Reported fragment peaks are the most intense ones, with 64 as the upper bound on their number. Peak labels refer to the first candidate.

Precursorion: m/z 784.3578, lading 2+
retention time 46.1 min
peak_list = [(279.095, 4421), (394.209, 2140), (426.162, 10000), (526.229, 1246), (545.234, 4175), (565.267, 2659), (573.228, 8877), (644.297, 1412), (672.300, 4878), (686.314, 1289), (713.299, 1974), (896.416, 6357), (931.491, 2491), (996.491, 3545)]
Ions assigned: 565.267 y4, 896.416 y7 +IAM(ox), 279.095 b2 +YD, 426.162 b3 +F, 573.228 b4 +F, 672.300 b5 +V, 931.491 y8-CH4SO, 545.234 a4, 644.297 a5, 394.209 internal FFV
Shortlist: {"YDFFVIAM(ox)DQFR": 0.80}
Precursor neutral mass: 1566.701 Da

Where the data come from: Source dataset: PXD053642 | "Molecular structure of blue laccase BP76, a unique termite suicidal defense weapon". Sample species: Neocapritermes taracua. The sample: material: purified blue laccase BP76 protein; extract: LysC and trypsin digest. The sample was digested using trypsin. The measurements were made on timsTOF SCP.